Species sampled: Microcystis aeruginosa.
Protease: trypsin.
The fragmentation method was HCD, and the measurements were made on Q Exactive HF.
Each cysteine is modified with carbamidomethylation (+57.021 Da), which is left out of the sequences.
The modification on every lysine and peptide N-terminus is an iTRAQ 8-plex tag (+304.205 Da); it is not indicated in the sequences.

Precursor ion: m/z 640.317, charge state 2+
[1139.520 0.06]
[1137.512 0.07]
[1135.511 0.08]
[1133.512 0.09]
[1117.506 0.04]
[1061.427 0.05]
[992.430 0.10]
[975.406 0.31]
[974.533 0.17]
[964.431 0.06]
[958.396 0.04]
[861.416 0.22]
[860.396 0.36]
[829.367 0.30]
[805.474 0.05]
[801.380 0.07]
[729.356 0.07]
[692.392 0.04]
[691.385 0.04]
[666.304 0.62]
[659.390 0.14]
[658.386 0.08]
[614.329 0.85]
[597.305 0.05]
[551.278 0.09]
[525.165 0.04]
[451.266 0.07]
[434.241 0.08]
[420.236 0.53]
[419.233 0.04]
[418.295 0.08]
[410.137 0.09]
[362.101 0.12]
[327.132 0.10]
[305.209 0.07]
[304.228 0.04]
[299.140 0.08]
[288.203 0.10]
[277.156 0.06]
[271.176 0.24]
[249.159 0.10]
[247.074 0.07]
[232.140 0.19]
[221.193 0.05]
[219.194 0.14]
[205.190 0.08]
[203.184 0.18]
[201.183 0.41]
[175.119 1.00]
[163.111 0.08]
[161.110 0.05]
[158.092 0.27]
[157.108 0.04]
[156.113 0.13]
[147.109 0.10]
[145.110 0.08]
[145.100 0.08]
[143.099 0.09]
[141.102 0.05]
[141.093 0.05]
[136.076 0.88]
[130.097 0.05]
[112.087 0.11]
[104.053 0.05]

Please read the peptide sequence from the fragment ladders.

The 2+ precursor at m/z 640.317 corresponds to a neutral mass of 1278.619 Da.

y ladder from the C-terminus, baseline water + proton = 19.018:
y1 175.119: +156.101 = R
y2 288.203: +113.084 = L/I
y3 451.266: +163.063 = Y
y4 614.329: +163.063 = Y
y5 729.356: +115.027 = D
y6 860.396: +131.040 = M
From the final y ion to the full peptide (MH+): 419.23 = D with the terminal +304.21

b series (read from the N-terminus; start 1.007, a proton):
b1 420.236: +419.229 = D with the terminal +304.21
b2 551.278: +131.042 = M
b3 666.304: +115.026 = D
b4 829.367: +163.063 = Y
b5 992.430: +163.063 = Y
Beyond the last b ion, up to the whole peptide (MH+, less water): 269.19 = possibly L/I + R

We match the spectrum to DMDYYLR, calculated mass 1278.622 Da. The ladders do not distinguish L from I.

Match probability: 0.99
Marked peaks:
y1 175.119
imm Y 136.076
y4 614.329
b3 666.304
b1 420.236
y6 860.396
b4 829.367
y1-NH3 158.092
y2-NH3 271.176
imm R-NH3 112.087
int YL-CO 249.159
y2 288.203
int YY 327.132
b5 992.430
b2 551.278
int MDY 410.137
int YY-CO 299.140
y3-NH3 434.241
y3 451.266
int MD 247.074
a4 801.380
y5 729.356
a5 964.431
int YL 277.156
y4-NH3 597.305
imm M 104.053
y1-H2O 157.108